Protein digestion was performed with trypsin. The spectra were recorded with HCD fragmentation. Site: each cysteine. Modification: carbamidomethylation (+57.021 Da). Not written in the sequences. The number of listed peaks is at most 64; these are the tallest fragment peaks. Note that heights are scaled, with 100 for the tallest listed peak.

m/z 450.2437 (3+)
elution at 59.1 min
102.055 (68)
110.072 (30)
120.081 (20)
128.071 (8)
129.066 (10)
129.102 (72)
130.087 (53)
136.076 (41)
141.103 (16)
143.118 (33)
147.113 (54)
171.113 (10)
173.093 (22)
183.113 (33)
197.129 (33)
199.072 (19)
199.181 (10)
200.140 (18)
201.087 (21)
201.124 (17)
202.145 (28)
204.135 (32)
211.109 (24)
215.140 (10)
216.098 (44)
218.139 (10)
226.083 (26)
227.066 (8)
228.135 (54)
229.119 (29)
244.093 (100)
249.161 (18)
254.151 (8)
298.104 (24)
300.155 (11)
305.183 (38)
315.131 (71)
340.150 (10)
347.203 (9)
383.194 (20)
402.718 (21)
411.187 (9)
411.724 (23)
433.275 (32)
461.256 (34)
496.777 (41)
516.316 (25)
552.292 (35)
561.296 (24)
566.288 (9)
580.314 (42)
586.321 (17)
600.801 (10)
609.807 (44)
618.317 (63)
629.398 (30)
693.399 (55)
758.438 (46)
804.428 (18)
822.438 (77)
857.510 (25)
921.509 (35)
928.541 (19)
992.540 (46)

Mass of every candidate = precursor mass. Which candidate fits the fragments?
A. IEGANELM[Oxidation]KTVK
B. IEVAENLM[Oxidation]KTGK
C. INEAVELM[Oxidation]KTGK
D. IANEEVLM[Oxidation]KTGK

(C)
For the b and y ions, the match counts are 3 for A, 8 for B, 16 for C and 10 for D.

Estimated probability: 0.99
Labelled peaks:
244.093,int NE
822.438,y7
129.102,y1-H2O
315.131,int NEA
102.055,Imm-E
618.317,y11++
693.399,y6
228.135,b2
147.113,y1
130.087,y1-NH3
758.438,y7-CH4SO
992.540,y9
216.098,int NE-CO
609.807,y11-NH3++
580.314,y5
496.777,y9++
305.183,y3
921.509,y8
552.292,y10-H2O++
461.256,y8++
143.118,int AV-CO
204.135,y2
433.275,y4
629.398,y6-CH4SO
229.119,int VE
226.083,int NE-H2O
516.316,y5-CH4SO
857.510,y8-CH4SO
211.109,b2-NH3
561.296,y10++
411.724,y7++
173.093,int EA-CO
402.718,y7-H2O++
201.087,int EA
928.541,y9-CH4SO
200.140,a2
804.428,y7-H2O
201.124,int VE-CO
586.321,y11-CH4SO++
300.155,int EAV
340.150,b3-NH3
171.113,int AV
347.203,y6++
411.187,b4-NH3